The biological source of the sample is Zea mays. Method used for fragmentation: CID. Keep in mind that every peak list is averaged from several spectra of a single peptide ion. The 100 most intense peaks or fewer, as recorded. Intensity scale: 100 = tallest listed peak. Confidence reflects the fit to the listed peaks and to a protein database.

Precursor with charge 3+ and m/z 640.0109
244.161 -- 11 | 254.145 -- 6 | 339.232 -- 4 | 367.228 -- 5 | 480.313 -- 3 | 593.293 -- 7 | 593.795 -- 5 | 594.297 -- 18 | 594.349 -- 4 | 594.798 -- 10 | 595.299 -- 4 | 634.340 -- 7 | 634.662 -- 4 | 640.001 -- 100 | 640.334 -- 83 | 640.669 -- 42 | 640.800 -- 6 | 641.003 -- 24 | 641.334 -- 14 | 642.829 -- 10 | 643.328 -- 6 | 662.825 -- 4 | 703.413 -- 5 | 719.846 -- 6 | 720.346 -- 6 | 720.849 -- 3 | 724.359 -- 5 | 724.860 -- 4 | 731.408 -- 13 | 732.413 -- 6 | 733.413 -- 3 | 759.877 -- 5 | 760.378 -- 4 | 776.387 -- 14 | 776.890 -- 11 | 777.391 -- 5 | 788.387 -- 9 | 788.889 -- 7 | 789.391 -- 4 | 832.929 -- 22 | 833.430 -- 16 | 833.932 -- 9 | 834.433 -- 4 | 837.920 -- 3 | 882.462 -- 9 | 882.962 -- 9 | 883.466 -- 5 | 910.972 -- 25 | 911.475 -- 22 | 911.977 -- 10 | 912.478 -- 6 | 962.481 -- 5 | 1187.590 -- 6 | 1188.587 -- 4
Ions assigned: 244.16 is y2 | 634.34 is y6 | 962.48 is y10 | 1187.59 is y12 | 594.30 is y12(2+) | 662.83 is y13(2+) | 719.85 is y14(2+) | 776.39 is y15(2+) | 832.93 is y16(2+) | 882.46 is y17(2+) | 910.97 is y18(2+) | 254.15 is b3 | 367.23 is b4 | 480.31 is b5 | 594.35 is b6 | 731.41 is b7 | 593.29 is b12(2+) | 642.83 is b13(2+) | 724.36 is b14(2+) | 759.88 is b15(2+) | 788.39 is b16(2+) | 837.92 is b17(2+) | 339.23 is a4 | 703.41 is a7 | 640.00 is precursor(3+) | 593.80 is b12(2+)+i | 594.80 is y12(2+)+i | 595.30 is y12(2+)+2i | 640.33 is precursor(3+)+i | 640.67 is precursor(3+)+2i | 641.00 is precursor(3+)+3i | 643.33 is b13(2+)+i | 720.35 is y14(2+)+i | 720.85 is y14(2+)+2i | 724.86 is b14(2+)+i | 732.41 is b7+i | 733.41 is b7+2i | 760.38 is b15(2+)+i | 776.89 is y15(2+)+i | 777.39 is y15(2+)+2i | 788.89 is b16(2+)+i | 789.39 is b16(2+)+2i | 833.43 is y16(2+)+i | 833.93 is y16(2+)+2i | 834.43 is y16(2+)+3i | 882.96 is y17(2+)+i | 883.47 is y17(2+)+2i | 911.48 is y18(2+)+i | 911.98 is y18(2+)+2i | 912.48 is y18(2+)+3i | 1188.59 is y12+i
Rank 1: PGVIINHPQGGDVYAGVPK
Posterior probability: 99%
Modifications: none
Chemical formula: C87H136N24O25
Theoretical neutral mass: 1917.0108 Da
Backbone bonds with an ion: 14 of 18